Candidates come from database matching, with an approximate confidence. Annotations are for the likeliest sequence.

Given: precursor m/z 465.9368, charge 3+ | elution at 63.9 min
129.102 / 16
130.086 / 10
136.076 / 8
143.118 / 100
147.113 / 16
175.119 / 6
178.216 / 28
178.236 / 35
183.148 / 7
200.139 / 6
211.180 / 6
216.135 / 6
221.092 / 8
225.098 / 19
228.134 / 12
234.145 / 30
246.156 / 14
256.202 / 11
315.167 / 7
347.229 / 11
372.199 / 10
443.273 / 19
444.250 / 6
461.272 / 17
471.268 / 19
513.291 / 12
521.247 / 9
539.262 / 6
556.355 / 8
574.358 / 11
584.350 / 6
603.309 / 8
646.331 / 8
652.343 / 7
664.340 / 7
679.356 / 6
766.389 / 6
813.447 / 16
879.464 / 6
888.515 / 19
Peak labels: 143.12 a1 | 234.15 y2 | 888.52 y9 | 225.10 internal SH | 461.27 y4 | 147.11 y1 | 129.10 y1-H2O | 228.13 internal LN | 513.29 y10++ | 256.20 a2 | 574.36 y5 | 347.23 y3 | 130.09 y1-NH3 | 315.17 internal NLS | 216.14 y2-H2O | 200.14 internal LN-CO
Match: (cam)-LISHGGSLLNLSK (confidence 70%) / other (confidence 30%)

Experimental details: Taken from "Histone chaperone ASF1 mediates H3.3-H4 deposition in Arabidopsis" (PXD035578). Sample organism: Arabidopsis thaliana. Sample details: strain: Col-0; method: IP-MS, 140 min gradient, Orbitrap. Digestion of the proteins employed trypsin. Fragmentation type: HCD.